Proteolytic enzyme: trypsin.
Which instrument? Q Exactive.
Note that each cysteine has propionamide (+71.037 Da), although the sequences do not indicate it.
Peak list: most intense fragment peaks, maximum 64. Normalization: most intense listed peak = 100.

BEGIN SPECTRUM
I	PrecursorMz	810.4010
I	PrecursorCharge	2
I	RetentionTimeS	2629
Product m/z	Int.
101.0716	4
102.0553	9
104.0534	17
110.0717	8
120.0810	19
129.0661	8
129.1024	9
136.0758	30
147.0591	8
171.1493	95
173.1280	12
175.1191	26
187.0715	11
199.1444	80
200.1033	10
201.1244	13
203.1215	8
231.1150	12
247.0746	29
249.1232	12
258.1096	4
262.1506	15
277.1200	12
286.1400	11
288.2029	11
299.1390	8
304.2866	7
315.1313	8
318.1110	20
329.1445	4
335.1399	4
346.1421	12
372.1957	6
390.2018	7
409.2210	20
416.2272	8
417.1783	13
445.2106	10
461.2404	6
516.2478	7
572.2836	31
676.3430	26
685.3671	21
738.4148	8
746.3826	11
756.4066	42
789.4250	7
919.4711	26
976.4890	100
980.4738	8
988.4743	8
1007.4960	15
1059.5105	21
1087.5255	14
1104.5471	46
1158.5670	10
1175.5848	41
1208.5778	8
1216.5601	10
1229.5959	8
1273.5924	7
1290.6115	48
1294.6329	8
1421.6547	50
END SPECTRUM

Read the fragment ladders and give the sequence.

The precursor is at m/z 810.4010, its charge is 2+, and its neutral mass is 1618.787 Da.

With water plus a proton (19.018) as the starting point, the y ladder from the C-terminus reads:
y1 175.1191: +156.1013 = R
y2 262.1506: +87.0315 = S
y3 409.2210: +147.0704 = F
y4 572.2836: +163.0626 = Y
y5 685.3671: +113.0835 = L/I
y6 756.4066: +71.0395 = A
y7 919.4711: +163.0645 = Y
y8 976.4890: +57.0179 = G
y9 1104.5471: +128.0581 = Q
y10 1175.5848: +71.0377 = A
y11 1290.6115: +115.0267 = D
y12 1421.6547: +131.0432 = M
From the last y ion up to MH+: 198.14 = a gap consistent with V + V

The b series is read from the N-terminus and starts from a proton (1.007):
b2 199.1444: +198.1371 = a gap consistent with V + V
b4 445.2106: +246.0662 = a gap consistent with D + M
b5 516.2478: +71.0372 = A

The steps fix [198.1371 Da]MDAQGYALYFSR, where a mass stands for residues that they leave open. Each L may be isoleucine.

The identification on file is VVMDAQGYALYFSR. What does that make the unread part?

The gap of 198.1371 is VV, calculated 198.137.
Peptide mass: 1618.781 Da (calculated).

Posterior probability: 99%
Annotated peaks: 101.0716 is imm(Q), 104.0534 is imm(M), 120.0810 is imm(F), 136.0758 is imm(Y), 171.1493 is a2, 175.1191 is y1, 187.0715 is internal DA, 199.1444 is b2, 200.1033 is internal AQ, 203.1215 is internal VM-28, 231.1150 is internal VM, 247.0746 is internal MD, 262.1506 is y2, 315.1313 is internal DAQ, 318.1110 is internal MDA, 346.1421 is internal VMD, 409.2210 is y3, 417.1783 is internal VMDA, 445.2106 is b4, 516.2478 is b5, 572.2836 is y4, 685.3671 is y5, 756.4066 is y6, 919.4711 is y7, 976.4890 is y8, 1087.5255 is y9-17, 1104.5471 is y9, 1158.5670 is y10-17, 1175.5848 is y10, 1273.5924 is y11-17, 1290.6115 is y11, 1421.6547 is y12
Looks chimeric with: EFIAVAEQAEQDLR (2+), giving 277.1200 is b2, 288.2029 is y2, 390.2018 is b3, 461.2404 is b4, 988.4743 is y8, 1059.5105 is y9